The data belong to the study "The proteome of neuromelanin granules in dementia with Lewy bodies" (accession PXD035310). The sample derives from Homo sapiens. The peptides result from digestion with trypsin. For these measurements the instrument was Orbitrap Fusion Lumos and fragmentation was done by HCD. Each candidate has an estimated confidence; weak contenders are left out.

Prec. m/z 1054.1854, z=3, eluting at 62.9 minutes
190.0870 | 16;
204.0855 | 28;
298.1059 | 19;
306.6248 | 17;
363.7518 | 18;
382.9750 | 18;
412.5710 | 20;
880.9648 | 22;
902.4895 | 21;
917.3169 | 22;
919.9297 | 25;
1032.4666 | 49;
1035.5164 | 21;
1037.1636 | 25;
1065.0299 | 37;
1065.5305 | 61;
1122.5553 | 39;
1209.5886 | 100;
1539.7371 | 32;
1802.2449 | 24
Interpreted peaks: none made
Proposed peptide: no confident match
Measured neutral mass: 3159.534 Da